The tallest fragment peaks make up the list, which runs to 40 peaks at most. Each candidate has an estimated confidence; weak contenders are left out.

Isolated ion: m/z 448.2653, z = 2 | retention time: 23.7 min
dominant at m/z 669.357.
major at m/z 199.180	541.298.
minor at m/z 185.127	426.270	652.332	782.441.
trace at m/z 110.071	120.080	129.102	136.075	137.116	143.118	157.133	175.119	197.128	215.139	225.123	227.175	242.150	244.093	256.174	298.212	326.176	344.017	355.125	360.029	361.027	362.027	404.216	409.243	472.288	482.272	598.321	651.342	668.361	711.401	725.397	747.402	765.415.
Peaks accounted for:
* 185.127 = y1 +R[Label:13C(6)15N(4)]
* 298.212 = y2 +L
* 426.270 = y3 +Q
* 541.298 = y4 +D
* 669.357 = y5 +Q
* 782.441 = y6 +L
* 227.175 = b2 +LL
* 598.321 = b5 +QDQ
* 711.401 = b6 +L
* 409.243 = y3-17
* 651.342 = y5-18
* 652.332 = y5-17
* 326.176 = y5-18^2
* 765.415 = y6-17
* 199.180 = a2
* 242.150 = LQ internal
* 244.093 = QD internal
Potential peptides:
1. LLQDQLR[Label:13C(6)15N(4)]	0.99
Chemical formula: C32[13C]6H68N8[15N]4O12; Calculated monoisotopic mass: 894.5162 Da; Error: -0.2 ppm; Share of listed intensity explained: 80%; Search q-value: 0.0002; Source protein: Myosin phosphatase Rho-interacting protein (MPRIP, Q6WCQ1); Protein positions: 699-705; Neutral mass: 894.516 Da

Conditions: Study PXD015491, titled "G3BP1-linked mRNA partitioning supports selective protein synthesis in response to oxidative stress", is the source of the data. The sample was prepared from Homo sapiens. Conditions of this sample: strain: PC-3; material: cells; extract: streptavidin pull-down of APEX-biotinylated proteins; silac mix: light empty-vector APEX control and heavy APEX-G3BP1. The digesting enzyme was trypsin. Acquisition details: instrument Orbitrap Fusion Lumos, fragmentation HCD.